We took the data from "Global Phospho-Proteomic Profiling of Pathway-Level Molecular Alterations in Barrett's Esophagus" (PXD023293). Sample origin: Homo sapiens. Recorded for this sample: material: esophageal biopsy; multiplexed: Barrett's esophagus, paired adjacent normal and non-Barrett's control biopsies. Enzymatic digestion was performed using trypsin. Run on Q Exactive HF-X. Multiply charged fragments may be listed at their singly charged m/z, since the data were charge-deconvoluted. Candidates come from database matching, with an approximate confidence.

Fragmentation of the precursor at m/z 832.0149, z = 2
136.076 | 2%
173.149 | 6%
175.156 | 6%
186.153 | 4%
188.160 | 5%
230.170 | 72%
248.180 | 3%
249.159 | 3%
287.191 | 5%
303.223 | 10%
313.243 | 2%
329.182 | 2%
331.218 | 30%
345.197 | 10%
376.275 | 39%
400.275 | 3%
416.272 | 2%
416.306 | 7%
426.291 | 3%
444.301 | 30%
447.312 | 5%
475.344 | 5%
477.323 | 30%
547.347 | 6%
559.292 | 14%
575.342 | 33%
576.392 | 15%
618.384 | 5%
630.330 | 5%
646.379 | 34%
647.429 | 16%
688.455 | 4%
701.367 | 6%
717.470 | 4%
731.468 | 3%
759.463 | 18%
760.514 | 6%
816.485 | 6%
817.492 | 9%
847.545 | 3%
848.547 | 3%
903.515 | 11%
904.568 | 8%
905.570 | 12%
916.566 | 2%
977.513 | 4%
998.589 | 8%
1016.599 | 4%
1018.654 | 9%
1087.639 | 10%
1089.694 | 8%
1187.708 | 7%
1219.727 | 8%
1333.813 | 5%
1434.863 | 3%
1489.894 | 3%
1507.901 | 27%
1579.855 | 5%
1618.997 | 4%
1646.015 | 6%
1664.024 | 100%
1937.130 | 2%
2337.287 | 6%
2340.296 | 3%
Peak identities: 376.275 is y1 +K[+229.1629] | 477.323 is y2 +T | 576.392 is y3 +V | 647.429 is y4 +A | 760.514 is y5 +L | 847.545 is y6 +S | 904.568 is y7 +G | 1219.727 is y10 +MAL | 331.218 is b1 +[+229.1629]-T | 444.301 is b2 +L | 575.342 is b3 +M | 646.379 is b4 +A | 759.463 is b5 +L | 816.485 is b6 +G | 903.515 is b7 +S | 1016.599 is b8 +L | 1087.639 is b9 +A | 426.291 is b2-H2O | 998.589 is b8-H2O | 303.223 is a1 | 416.306 is a2 | 547.347 is a3 | 618.384 is a4 | 731.468 is a5 | 329.182 is int ALGS | 230.170 is whole tag
Putative peptide: [+229.1629]-TLMALGSLAVTK[+229.1629]
Est. probability: 99%
Next best: none close
PTMs: a TMT 6/10/11-plex tag on the N-terminus and a TMT 6/10/11-plex tag on K12
Molecular formula: C69[13C]8H137N15[15N]2O20S
Theoretical neutral mass: 1662.0156 Da
Intensity explained: 57%
Cleavages seen: 11 of 11
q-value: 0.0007
Protein match: Transgelin (TAGLN, Q01995)
Location: 129-140
Species: Homo sapiens
Order taken from the database: none